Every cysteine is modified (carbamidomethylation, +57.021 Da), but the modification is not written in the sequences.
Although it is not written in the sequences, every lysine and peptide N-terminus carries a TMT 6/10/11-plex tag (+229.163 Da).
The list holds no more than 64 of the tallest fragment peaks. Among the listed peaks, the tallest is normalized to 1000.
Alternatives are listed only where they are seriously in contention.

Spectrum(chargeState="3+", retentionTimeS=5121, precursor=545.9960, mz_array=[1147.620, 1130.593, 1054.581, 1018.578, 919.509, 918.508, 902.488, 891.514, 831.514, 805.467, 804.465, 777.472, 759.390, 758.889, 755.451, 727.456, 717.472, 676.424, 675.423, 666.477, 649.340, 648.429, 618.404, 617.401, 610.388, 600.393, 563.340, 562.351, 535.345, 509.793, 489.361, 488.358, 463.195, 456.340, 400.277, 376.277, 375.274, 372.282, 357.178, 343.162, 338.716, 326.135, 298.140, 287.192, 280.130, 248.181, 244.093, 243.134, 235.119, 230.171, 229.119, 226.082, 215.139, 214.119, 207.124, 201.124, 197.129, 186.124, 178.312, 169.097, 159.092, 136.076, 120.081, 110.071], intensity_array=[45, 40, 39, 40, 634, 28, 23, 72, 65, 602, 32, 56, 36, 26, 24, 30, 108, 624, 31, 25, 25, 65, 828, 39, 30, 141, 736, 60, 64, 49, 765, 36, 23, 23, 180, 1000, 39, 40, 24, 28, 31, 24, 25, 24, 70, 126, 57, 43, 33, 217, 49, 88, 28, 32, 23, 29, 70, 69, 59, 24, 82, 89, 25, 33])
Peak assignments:
mz,ion
376.28,y1
618.40,y3
489.36,y2
563.34,b3
919.51,b6
676.42,b4
805.47,b5
230.17,intact tag
400.28,b2
600.39,y3-H2O
717.47,y4
136.08,Imm-Y
226.08,int EN-H2O
891.51,a6
186.12,int NV-CO
831.51,y5
648.43,a4
535.35,a3
244.09,int EN
777.47,a5
229.12,int VE
1147.62,b8
243.13,int LE
1130.59,b8-NH3
372.28,a2
1018.58,b7
214.12,int NV
201.12,int VE-CO
215.14,int LE-CO
343.16,int ENV
287.19,b1
357.18,int LEN
902.49,b6-NH3
Putative peptide: GLYLENVEIK
ID confidence: confident
Other candidates: none
Elemental formula: C70[13C]8H128N14[15N]2O21
Monoisotopic mass: 1634.9649 Da
Precursor error: +0.8 ppm
Matched intensity: 85%
Observed mass: 1634.966 Da

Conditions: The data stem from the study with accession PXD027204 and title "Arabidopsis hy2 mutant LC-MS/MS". The sample comes from Arabidopsis thaliana. Sample conditions: strain: Col-4; material: seedlings; genotype: wild type; medium: half-strength Murashige and Skoog, 1% sucrose, agar; fraction: 5. Protease for the digest: trypsin. Acquisition details: instrument Orbitrap Fusion Lumos, fragmentation HCD.